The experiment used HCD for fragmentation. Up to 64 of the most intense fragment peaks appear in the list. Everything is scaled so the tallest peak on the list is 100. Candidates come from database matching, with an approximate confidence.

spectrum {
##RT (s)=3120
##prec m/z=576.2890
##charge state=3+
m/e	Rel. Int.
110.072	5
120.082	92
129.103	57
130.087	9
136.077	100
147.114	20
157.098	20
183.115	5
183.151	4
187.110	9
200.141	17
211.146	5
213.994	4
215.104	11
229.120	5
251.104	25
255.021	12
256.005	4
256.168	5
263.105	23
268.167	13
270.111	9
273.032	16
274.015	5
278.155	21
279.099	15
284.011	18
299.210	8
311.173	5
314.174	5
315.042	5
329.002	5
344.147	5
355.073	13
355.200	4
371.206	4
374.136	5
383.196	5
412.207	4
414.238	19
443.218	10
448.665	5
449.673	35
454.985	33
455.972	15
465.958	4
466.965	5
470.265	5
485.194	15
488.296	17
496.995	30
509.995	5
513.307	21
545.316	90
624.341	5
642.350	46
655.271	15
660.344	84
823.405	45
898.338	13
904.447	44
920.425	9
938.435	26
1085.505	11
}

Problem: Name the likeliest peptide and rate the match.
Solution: AKVDVEFDYDGPLMK 0.99

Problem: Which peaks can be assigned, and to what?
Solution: imm(F) = 120.082 | y1-H2O = 129.103 | y1-NH3 = 130.087 | imm(Y) = 136.077 | y1 = 147.114 | b2-NH3 = 183.115 | int(PL-CO) = 183.151 | int(VD-CO) = 187.110 | b2 = 200.141 | int(PL) = 211.146 | int(VD) = 215.104 | int(VE) = 229.120 | int(DY-CO) = 251.104 | int(FD) = 263.105 | int(GPL) = 268.167 | int(DGP) = 270.111 | y2 = 278.155 | int(DY) = 279.099 | b3 = 299.210 | int(VDV) = 314.174 | int(DVE) = 344.147 | int(DGPL) = 383.196 | y7++ = 412.207 | b4 = 414.238 | int(VDVE) = 443.218 | y4 = 488.296 | b5 = 513.307 | y5 = 545.316 | b6-H2O = 624.341 | b6 = 642.350 | y6 = 660.344 | y7 = 823.405 | b8 = 904.447 | y8-H2O = 920.425 | y8 = 938.435 | y9 = 1085.505

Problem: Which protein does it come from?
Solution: 4-aminobutyrate aminotransferase, mitochondrial (ABAT, P80404), residues 33 to 47.